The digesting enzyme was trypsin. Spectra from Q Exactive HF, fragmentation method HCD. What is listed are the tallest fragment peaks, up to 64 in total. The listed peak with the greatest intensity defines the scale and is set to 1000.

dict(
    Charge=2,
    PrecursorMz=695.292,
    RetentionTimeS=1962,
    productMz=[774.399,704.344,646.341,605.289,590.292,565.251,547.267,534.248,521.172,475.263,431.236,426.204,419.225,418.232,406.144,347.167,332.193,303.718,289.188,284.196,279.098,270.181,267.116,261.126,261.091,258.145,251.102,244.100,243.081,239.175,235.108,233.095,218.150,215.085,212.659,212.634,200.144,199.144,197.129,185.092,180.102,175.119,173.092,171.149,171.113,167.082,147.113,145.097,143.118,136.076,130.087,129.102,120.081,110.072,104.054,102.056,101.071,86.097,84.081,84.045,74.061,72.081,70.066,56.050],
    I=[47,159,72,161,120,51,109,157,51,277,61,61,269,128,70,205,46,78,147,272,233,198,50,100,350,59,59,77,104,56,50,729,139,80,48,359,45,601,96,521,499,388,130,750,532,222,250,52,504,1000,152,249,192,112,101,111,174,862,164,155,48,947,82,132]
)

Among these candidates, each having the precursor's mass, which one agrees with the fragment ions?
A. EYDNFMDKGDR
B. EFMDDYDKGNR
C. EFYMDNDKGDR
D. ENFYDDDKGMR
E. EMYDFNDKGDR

Answer: E, EMYDFNDKGDR.

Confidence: 0.99
Peak annotations: imm(Y) (136.076) | a2 (233.095) | y1 (175.119) | b2 (261.091) | y4 (475.263) | y3 (347.167) | imm(F) (120.081) | imm(K-NH3) (84.081) | imm(E-H2O) (84.045) | y5 (590.292) | a1 (102.056) | b2-H2O (243.081) | imm(M) (104.054) | b3-H2O (406.144) | y7²⁺ (426.204) | b4-H2O (521.172) | y9²⁺ (565.251)
Another precursor seems to contribute: VVATGSGLVADSGQK (2+), giving y1 (147.113) | b2 (199.144) | b3 (270.181) | y3 (332.193) | y4 (419.225) | y6 (605.289)